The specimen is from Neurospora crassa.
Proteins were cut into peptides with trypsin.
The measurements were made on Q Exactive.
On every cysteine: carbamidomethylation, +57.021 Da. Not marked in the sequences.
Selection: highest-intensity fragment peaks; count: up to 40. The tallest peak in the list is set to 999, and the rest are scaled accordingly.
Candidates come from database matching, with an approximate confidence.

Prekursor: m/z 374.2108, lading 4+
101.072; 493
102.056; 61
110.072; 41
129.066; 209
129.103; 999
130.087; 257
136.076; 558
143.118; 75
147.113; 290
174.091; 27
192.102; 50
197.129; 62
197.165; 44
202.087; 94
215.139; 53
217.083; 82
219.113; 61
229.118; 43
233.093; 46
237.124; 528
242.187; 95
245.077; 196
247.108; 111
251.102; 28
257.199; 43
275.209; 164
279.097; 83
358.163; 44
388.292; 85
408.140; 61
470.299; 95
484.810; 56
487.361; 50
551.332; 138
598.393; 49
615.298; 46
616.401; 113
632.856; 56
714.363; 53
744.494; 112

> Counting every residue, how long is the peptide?
A total of 13 residues.

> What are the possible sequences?
#1 GATYDEIKEVIKK, probability 0.99

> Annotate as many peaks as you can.
y1 +K	147.113
y2 +K	275.209
y3 +I	388.292
y4 +V	487.361
y5 +E	616.401
y6 +K	744.494
y9++ +DEI	551.332
y10++ +Y	632.856
b2 +GA	129.066
y1-H2O	129.103
y1-NH3	130.087
y2-H2O	257.199
y5-H2O	598.393
y8-H2O++	484.810
a2	101.072
DE-CO internal	217.083
EV internal	229.118
IK internal	242.187
DE internal	245.077
YD-CO internal	251.102
YD internal	279.097
DEI internal	358.163
YDE internal	408.140
IKEV internal	470.299
immonium E	102.056
immonium Y	136.076

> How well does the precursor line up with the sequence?
The calculated m/z equals 374.2107; accordingly, the error equals +0.3 ppm.

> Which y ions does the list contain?
y1, y2, y3, y4, y5, y6, y9 and y10.